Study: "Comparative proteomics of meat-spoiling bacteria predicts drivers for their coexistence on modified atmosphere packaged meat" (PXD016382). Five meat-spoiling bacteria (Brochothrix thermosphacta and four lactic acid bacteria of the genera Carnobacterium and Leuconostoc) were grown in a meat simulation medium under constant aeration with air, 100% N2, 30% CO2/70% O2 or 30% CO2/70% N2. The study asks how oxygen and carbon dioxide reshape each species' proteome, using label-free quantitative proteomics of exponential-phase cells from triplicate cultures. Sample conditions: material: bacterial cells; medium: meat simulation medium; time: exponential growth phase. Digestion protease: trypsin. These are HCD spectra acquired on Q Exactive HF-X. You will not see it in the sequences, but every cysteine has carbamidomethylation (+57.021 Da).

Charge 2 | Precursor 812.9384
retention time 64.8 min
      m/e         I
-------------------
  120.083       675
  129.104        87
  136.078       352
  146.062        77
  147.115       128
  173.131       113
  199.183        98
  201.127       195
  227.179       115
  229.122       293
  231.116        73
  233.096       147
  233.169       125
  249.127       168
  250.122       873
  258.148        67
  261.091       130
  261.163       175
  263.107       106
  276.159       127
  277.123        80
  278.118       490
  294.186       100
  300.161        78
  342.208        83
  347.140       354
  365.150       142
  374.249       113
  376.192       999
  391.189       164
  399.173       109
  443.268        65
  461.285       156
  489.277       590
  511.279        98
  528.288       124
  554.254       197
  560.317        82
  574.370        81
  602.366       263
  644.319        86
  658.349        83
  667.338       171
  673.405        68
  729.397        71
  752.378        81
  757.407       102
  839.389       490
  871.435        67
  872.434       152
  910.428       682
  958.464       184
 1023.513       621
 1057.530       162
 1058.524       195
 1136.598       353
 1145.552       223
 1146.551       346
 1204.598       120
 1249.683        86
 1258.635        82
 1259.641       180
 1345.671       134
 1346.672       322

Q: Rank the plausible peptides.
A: IDFLLIAGDIYDEK - secure, 99%

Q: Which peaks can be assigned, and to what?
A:
120.083  immonium F
129.104  y1-H2O
136.078  immonium Y
147.115  y1
199.183  internal-LL-CO
201.127  a2
227.179  internal-LL
229.122  b2
233.169  internal-FL-CO
258.148  y2-H2O
261.163  internal-FL
263.107  internal-DF
276.159  y2
374.249  internal-FLL
376.192  b3
391.189  y3
461.285  a4
489.277  b4
554.254  y4
574.370  a5
602.366  b5
667.338  y5
839.389  y7
910.428  y8
1023.513  y9
1136.598  y10
1249.683  y11

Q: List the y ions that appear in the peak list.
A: y1, y2, y3, y4, y5, y7, y8, y9, y10 and y11.